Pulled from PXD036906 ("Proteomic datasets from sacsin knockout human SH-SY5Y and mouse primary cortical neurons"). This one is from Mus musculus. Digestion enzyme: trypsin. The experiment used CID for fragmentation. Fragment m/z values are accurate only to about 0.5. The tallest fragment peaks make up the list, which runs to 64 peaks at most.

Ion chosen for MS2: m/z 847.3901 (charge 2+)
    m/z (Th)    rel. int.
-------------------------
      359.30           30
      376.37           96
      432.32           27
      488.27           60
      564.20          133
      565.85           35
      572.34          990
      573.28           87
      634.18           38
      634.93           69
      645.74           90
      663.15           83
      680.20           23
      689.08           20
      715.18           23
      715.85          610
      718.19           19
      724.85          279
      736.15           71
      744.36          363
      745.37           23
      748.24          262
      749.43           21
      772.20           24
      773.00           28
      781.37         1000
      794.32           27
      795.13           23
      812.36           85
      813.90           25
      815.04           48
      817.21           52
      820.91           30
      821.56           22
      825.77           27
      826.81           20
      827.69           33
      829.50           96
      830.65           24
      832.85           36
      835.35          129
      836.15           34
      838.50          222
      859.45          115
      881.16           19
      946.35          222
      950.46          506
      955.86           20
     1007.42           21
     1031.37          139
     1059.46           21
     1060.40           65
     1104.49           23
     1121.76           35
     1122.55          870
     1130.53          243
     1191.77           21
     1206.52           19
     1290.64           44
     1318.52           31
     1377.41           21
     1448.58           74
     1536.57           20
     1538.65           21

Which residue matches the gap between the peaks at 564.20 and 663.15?
Observed difference: 98.95. Matching residue: valine (V). Residue mass: 99.07.

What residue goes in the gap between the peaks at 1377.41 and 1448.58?
The two peaks differ by 71.17; this matches alanine (A), residue mass 71.04.

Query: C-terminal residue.
Asparagine [N].

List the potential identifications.
1) [+229.1629]-GEMSNPGEVC[+57.0215]SALN - 99%

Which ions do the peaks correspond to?
m/z 748.24: b5
m/z 1130.53: b9
m/z 838.50: precursor-18^2
m/z 946.35: y9
m/z 1031.37: b8
m/z 564.20: y5
m/z 663.15: y6
m/z 1448.58: b12
m/z 1060.40: y10
m/z 1290.64: b10
m/z 634.18: b4
m/z 749.43: b5 M+1
m/z 1377.41: b11